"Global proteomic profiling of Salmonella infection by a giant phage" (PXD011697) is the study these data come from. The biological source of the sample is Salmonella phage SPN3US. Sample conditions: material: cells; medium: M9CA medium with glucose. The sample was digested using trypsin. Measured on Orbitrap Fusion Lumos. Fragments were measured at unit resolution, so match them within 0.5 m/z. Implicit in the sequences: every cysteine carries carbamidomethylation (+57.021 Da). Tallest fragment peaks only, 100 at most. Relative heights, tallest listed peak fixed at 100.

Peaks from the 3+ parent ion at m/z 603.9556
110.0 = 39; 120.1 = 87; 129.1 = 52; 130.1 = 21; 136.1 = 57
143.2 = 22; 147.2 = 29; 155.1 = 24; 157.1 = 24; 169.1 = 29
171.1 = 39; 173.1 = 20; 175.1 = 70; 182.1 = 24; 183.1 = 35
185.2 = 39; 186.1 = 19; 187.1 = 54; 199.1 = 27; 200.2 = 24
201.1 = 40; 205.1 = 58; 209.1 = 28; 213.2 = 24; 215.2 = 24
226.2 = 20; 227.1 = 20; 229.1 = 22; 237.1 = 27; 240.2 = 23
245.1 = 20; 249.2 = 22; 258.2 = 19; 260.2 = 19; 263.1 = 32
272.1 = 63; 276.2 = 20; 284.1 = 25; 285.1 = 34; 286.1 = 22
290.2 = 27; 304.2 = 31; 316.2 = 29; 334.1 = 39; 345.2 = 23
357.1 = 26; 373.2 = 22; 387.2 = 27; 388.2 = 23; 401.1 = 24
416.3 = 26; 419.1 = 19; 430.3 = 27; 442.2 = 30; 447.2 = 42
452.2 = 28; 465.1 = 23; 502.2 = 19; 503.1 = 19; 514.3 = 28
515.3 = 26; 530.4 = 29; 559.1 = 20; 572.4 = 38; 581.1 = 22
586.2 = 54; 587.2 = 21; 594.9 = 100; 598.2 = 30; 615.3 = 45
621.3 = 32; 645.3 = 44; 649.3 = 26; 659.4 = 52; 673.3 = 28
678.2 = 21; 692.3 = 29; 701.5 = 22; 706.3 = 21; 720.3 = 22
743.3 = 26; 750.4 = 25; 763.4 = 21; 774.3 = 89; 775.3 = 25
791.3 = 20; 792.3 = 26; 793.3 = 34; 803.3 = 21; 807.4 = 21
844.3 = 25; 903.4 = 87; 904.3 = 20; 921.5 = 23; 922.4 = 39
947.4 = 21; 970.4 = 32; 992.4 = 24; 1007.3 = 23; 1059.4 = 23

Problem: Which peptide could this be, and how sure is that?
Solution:
* DM[Oxidation]AMLAPGYTQTLEPR: almost certain, 99%

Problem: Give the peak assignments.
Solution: y14²⁺ 774.3, y1 175.1, y2 272.1, imm. Y 136.1, y5 615.3, y3²⁺ 201.1, b3 334.1, b2 263.1, y12²⁺ 673.3, y4 514.3, y6 743.3, b6 649.3, y7 844.3, y1-H2O 157.1, y3 401.1, b4 465.1, y8 1007.3, b8 803.3

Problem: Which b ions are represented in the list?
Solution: b2, b3, b4, b6 and b8.

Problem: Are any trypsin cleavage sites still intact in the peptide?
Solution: None were missed.

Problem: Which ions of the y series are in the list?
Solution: y1, y2, y3, y4, y5, y6, y7, y8, y12 and y14.

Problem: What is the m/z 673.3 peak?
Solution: At m/z 673.3: y12²⁺, corresponding to the last 12 residues (LAPGYTQTLEPR), charge 2+.